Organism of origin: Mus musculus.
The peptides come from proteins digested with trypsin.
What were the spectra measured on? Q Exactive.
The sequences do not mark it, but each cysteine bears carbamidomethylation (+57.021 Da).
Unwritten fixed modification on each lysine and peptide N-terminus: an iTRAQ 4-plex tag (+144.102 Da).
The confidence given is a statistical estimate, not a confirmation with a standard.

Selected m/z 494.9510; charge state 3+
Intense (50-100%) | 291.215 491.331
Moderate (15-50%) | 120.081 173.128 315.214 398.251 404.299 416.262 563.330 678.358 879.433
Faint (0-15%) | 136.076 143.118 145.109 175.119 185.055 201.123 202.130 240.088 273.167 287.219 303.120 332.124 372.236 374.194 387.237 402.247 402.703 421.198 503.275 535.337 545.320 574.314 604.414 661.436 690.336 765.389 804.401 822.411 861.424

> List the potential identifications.
GITFDSGGISIK - confident, 99%

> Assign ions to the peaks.
immonium F: 120.081
cleaved tag: 145.109
internal IS-CO: 173.128
internal IS: 201.123
b1: 202.130
a2: 287.219
y1: 291.215
b2: 315.214
b3-H2O: 398.251
y2: 404.299
b3: 416.262
y3: 491.331
a4: 535.337
b4-H2O: 545.320
b4: 563.330
y4: 604.414
y5: 661.436
b5: 678.358
b6: 765.389
b7-H2O: 804.401
b7: 822.411
b8-H2O: 861.424
b8: 879.433